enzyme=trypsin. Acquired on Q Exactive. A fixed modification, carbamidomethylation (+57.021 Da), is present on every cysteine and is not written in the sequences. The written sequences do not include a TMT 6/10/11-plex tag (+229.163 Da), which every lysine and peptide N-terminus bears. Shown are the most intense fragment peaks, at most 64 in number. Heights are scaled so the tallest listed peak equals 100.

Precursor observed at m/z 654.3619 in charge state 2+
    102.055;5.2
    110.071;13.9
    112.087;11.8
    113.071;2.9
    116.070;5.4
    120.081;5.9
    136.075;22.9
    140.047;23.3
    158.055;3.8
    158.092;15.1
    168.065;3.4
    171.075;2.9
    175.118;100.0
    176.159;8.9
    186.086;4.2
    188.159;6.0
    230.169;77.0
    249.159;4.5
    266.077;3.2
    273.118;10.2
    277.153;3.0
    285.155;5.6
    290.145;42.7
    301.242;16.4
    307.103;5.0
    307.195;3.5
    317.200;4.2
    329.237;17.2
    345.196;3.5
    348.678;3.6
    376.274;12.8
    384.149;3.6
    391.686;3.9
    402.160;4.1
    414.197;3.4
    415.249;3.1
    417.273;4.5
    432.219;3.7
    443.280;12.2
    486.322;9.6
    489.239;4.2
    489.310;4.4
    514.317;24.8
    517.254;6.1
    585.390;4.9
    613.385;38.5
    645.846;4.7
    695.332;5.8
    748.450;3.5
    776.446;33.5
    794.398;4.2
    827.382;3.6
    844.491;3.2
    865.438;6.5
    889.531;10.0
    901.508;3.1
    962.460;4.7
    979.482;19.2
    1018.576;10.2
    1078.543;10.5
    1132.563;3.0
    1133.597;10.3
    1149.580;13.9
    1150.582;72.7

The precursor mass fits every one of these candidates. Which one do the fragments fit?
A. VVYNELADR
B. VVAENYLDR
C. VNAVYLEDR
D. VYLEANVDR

C, peptide VNAVYLEDR. For the b and y ions, the match counts are 6 for A, 6 for B, 14 for C and 6 for D.

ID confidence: very strong
Peak identities: 102.055 (immonium E) | 112.087 (immonium R-NH3) | 136.075 (immonium Y) | 158.092 (y1-NH3) | 175.118 (y1) | 186.086 (internal NA) | 230.169 (cleaved tag) | 249.159 (internal YL-CO) | 273.118 (y2-NH3) | 277.153 (internal YL) | 285.155 (internal NAV) | 290.145 (y2) | 301.242 (a1) | 329.237 (b1) | 402.160 (y3-NH3) | 443.280 (b2) | 486.322 (a3) | 514.317 (b3) | 585.390 (a4) | 613.385 (b4) | 645.846 (precursor-NH3^2) | 695.332 (y5) | 748.450 (a5) | 776.446 (b5) | 794.398 (y6) | 865.438 (y7) | 889.531 (b6) | 962.460 (y8-NH3) | 979.482 (y8) | 1018.576 (b7) | 1133.597 (b8)